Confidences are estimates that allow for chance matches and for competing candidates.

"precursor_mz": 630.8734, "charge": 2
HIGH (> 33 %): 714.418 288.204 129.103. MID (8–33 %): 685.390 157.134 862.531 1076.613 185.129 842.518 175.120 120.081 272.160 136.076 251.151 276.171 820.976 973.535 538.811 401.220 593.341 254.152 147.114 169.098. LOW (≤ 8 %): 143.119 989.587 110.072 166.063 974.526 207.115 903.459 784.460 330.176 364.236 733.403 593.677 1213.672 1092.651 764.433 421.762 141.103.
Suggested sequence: AISFKPITDIR
Estimated confidence: 99%
Competing matches: none close
Mods: none
Elemental formula: C58H97N15O16
Theoretical neutral mass: 1259.7238 Da
Mass error: +6.7 ppm
Intensity explained: 58%
Protein: Uncharacterized protein YPO0396 (SAMN02745219_02383, A0A1M6INZ1)
Precursor neutral mass: 1259.732 Da
Residues the ladder does not order: A1-I2, P6-D9
Fragment matches: 120.081 -> F immonium, 157.134 -> a2, 175.120 -> y1, 185.129 -> b2, 254.152 -> b3-H2O, 272.160 -> b3, 276.171 -> internal-FK, 288.204 -> y2, 401.220 -> b4-H2O, 421.762 -> y7++, 538.811 -> y9++, 714.418 -> y6, 842.518 -> y7, 973.535 -> b9, 989.587 -> y8, 1076.613 -> y9

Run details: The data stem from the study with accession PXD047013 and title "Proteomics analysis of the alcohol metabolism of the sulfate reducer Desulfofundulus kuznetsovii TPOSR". This sample is of Desulfofundulus sp. TPOSR origin. Cell pellets sonicated in Tris-HCl, reduced (DTT), denatured (urea), alkylated (acrylamide), protein aggregation capture on magnetic beads, trypsin digestion, C8 cleanup; nanoLC C18 50 min gradient, Orbitrap Exploris 480 MS/MS, label-free quantification. Proteolysis was carried out with trypsin. Instrument: Orbitrap Exploris 480, HCD.